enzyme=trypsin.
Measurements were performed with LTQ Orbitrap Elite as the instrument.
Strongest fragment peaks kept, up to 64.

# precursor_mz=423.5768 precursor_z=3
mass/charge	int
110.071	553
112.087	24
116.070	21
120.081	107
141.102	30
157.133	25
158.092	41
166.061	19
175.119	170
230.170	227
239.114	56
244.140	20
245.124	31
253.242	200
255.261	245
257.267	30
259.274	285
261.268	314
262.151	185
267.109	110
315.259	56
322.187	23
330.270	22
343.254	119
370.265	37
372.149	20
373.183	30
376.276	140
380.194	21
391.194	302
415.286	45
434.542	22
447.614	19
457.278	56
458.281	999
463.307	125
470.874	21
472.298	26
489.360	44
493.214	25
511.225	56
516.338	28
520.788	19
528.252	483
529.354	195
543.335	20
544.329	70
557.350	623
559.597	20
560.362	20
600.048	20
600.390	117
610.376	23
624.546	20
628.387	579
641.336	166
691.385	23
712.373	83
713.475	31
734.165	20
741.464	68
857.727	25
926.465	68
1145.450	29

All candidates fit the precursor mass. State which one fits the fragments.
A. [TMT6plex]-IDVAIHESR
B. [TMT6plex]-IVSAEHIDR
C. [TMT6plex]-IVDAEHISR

A; [TMT6plex]-IDVAIHESR. b and y ions matched to peaks: 12 for A, 5 for B and 8 for C.

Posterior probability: 0.99
Peak labels: 175.119 -> y(1); 262.151 -> y(2); 391.194 -> y(3); 528.252 -> y(4); 641.336 -> y(5); 712.373 -> y(6); 926.465 -> y(8); 343.254 -> b(1); 458.281 -> b(2); 557.350 -> b(3); 628.387 -> b(4); 741.464 -> b(5); 158.092 -> y(1)-NH3; 244.140 -> y(2)-H2O; 245.124 -> y(2)-NH3; 373.183 -> y(3)-H2O; 511.225 -> y(4)-NH3; 610.376 -> b(4)-H2O; 315.259 -> a(1); 529.354 -> a(3); 600.390 -> a(4); 713.475 -> a(5); 239.114 -> int HE-CO; 267.109 -> int HE; 322.187 -> int AIH; 380.194 -> int IHE; 110.071 -> imm(H); 112.087 -> imm(R-NH3); 230.170 -> intact tag